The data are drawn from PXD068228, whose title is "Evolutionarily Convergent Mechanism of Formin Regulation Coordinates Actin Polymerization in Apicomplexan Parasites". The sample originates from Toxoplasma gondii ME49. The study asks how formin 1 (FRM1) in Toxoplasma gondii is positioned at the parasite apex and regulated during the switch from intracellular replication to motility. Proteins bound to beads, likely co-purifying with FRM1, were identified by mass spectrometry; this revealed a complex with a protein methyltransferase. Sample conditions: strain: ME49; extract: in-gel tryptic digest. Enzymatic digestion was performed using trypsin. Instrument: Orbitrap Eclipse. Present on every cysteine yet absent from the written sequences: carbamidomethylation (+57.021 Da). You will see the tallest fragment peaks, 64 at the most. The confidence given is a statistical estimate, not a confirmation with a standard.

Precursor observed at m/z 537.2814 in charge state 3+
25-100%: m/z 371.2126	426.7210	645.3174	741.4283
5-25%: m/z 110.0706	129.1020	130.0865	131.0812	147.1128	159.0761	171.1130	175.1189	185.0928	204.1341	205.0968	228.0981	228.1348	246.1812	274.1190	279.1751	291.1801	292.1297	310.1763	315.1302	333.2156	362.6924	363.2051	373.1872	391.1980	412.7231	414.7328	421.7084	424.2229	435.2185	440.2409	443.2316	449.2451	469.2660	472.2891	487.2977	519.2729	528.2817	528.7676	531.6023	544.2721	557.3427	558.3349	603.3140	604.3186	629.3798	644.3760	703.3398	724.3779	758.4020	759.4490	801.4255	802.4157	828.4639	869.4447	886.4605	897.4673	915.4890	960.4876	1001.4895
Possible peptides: {"RTLTHDQITTMHR": "almost certain, 99%"}
Formula: C66H112N24O21S
Precursor error: +4.3 ppm
Bond coverage: 7 of 12
Species: Toxoplasma gondii
Assignments: 175.1189 -> y1, 544.2721 -> y4, 645.3174 -> y5, 758.4020 -> y6, 886.4605 -> y7, 1001.4895 -> y8, 472.2891 -> b4, 724.3779 -> b6, 362.6924 -> b6++, 426.7210 -> b7++, 435.2185 -> y7-NH3++, 228.1348 -> b4-NH3++, 531.6023 -> p-NH3+++, 110.0706 -> Imm-H